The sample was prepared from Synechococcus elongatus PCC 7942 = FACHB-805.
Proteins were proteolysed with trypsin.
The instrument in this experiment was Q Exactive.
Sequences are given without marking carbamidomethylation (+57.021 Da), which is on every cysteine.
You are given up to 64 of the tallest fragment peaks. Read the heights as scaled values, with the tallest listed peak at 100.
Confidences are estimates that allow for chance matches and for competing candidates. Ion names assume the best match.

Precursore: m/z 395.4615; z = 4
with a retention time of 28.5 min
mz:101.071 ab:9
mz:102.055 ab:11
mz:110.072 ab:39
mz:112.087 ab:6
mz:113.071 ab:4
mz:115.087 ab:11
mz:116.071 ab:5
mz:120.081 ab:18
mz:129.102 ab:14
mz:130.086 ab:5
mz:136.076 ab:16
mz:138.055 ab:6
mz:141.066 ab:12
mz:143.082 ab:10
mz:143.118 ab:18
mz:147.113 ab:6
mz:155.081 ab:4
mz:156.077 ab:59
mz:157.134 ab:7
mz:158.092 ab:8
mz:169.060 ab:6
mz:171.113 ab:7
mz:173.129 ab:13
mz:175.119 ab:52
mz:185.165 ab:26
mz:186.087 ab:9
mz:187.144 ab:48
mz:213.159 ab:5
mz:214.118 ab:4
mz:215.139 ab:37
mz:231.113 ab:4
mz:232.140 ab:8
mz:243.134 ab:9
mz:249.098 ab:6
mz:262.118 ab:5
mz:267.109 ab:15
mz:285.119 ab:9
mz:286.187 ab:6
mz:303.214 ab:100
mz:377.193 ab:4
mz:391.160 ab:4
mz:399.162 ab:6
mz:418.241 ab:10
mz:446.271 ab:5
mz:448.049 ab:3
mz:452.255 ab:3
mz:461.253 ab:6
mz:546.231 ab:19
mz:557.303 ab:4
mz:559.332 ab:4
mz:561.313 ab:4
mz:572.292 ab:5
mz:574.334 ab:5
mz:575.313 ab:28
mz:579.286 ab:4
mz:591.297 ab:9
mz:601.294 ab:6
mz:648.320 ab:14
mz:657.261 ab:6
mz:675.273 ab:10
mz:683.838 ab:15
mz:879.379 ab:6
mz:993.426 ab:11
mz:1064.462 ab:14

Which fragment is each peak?
175.119 → y1
303.214 → y2
418.241 → y3
452.255 → y7^2+
591.297 → y9^2+
648.320 → y10^2+
683.838 → y11^2+
213.159 → b2
158.092 → y1-NH3
286.187 → y2-NH3
572.292 → b10-H2O^2+
185.165 → a2
112.087 → imm(R-NH3)
136.076 → imm(Y)

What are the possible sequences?
IVANYDRDTLDKR, probability 0.99

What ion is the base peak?
The ion y2 accounts for m/z 303.214: the last 2 residues (KR), charge 1+.

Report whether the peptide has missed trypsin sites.
Count: 2. Location: after R7 and K12.

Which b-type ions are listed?
b2.

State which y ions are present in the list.
y1, y2, y3, y7, y9, y10 and y11.